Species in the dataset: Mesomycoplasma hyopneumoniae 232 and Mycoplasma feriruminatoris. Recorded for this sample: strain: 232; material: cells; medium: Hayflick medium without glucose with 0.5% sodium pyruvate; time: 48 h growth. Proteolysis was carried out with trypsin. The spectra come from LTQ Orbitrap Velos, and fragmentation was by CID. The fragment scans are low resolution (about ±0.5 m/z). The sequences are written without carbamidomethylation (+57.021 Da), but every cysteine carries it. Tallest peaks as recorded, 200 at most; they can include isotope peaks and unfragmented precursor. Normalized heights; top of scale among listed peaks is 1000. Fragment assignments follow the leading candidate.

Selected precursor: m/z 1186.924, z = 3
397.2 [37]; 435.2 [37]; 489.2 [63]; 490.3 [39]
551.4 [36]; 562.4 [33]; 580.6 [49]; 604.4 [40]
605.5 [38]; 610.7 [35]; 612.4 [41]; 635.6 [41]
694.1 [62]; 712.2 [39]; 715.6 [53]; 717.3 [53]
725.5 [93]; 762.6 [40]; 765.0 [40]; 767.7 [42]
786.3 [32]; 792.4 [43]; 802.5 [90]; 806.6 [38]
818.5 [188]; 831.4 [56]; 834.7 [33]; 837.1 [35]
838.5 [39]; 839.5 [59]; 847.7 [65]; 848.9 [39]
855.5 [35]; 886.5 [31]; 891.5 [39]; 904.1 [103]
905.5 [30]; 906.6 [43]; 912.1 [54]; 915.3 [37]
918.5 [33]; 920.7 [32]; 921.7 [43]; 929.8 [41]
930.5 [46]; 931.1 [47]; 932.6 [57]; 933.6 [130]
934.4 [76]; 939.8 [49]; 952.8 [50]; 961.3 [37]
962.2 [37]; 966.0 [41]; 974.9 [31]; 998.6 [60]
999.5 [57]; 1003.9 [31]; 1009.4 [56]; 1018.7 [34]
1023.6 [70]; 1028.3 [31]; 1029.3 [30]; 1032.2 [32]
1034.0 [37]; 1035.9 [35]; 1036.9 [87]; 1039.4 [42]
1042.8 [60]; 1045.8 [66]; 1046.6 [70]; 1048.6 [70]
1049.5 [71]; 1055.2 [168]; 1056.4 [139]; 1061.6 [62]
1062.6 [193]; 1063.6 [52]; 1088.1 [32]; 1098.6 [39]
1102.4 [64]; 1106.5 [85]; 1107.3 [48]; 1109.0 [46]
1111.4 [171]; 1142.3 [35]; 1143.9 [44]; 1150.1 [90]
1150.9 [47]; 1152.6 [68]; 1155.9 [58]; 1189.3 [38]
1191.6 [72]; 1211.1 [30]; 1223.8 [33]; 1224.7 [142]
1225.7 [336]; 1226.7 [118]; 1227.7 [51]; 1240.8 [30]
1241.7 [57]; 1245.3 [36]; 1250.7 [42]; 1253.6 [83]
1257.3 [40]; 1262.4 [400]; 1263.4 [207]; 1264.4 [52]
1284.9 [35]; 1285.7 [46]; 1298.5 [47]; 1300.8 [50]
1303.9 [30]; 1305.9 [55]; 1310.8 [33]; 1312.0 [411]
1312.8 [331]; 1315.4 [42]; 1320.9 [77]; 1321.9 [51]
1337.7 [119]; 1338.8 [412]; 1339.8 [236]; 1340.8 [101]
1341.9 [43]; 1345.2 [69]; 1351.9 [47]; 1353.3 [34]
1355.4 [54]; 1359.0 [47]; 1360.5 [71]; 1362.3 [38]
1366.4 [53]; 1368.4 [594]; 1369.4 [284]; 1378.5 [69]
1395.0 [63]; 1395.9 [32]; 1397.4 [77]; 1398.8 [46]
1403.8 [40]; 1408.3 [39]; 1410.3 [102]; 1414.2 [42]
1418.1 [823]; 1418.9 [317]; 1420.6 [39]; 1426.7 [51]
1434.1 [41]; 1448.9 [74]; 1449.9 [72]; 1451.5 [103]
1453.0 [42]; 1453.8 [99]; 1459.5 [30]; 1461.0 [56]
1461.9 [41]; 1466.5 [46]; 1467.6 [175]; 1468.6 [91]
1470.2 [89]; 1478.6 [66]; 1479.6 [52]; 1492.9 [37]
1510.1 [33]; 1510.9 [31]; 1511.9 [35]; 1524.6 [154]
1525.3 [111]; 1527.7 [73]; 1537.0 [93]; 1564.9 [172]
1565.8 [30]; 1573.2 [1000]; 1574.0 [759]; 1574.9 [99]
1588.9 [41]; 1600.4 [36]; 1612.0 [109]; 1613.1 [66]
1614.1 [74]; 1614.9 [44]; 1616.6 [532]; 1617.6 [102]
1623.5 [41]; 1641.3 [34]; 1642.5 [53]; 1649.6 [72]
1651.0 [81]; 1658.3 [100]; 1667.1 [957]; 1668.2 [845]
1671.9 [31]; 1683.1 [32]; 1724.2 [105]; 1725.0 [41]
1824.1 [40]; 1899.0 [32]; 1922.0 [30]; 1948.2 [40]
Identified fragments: 604.4 is y5 | 725.5 is b7 | 818.5 is y7 | 933.6 is y8 | 1036.9 is b10 | 1062.6 is y9 | 1063.6 is y9 M+1 | 1111.4 is b20 2+ or y19-H2O 2+ | 1225.7 is y10 | 1226.7 is y10 M+1 | 1262.4 is y21 2+ | 1312.0 is y22 2+ | 1338.8 is y11 | 1339.8 is y11 M+1 | 1368.4 is y23 2+ | 1418.1 is y24 2+ | 1448.9 is b13 | 1449.9 is b13 M+1 | 1467.6 is y25 2+ | 1524.6 is y26 2+ | 1573.2 is y27 2+ | 1612.0 is y13 | 1613.1 is y13 M+1 | 1616.6 is y28 2+ | 1667.1 is y29 2+ | 1948.2 is b18
Peptide matches:
1) ILTSPNVVIVFHQPNCGACILYEN[Deamidated]TIDEVNK (0.90)
Elemental formula: C157H248N40O50S2
Backbone bonds with an ion: 17 of 30
Neutral mass: 3557.750 Da
Residues whose order the peaks leave open: F11-Q13, P14-A18, C19-I20, T25-I26, D27-K31